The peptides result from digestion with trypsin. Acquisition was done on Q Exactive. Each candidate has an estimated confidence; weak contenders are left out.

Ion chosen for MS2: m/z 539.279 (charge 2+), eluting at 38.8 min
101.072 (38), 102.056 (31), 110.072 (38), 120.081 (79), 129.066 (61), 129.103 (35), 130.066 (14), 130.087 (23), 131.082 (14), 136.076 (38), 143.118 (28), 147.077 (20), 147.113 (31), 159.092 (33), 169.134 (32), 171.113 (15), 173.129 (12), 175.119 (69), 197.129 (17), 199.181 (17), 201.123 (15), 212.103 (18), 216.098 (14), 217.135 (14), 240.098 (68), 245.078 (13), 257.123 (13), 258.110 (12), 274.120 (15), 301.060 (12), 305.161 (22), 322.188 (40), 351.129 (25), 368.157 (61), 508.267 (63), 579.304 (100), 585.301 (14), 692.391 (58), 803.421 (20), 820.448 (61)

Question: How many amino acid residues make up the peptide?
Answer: Residues: 8.

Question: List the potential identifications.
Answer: EQQLAWFR - almost certain, 99%

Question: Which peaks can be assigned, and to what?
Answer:
  101.072 imm(Q)
  102.056 a1
  120.081 imm(F)
  159.092 imm(W)
  175.119 y1
  240.098 b2-H2O
  257.123 internal QQ
  258.110 b2
  305.161 y2-NH3
  322.188 y2
  368.157 b3-H2O
  508.267 y3
  579.304 y4
  692.391 y5
  803.421 y6-NH3
  820.448 y6

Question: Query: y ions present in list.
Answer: y1, y2, y3, y4, y5 and y6.

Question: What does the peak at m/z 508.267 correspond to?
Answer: Peak at m/z 508.267, assigned y3: the last 3 residues (WFR), charge 1+.

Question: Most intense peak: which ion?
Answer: The identity of the m/z 579.304 peak is y4: the last 4 residues (AWFR), charge 1+.

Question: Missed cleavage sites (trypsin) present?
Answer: Missed cleavages: none.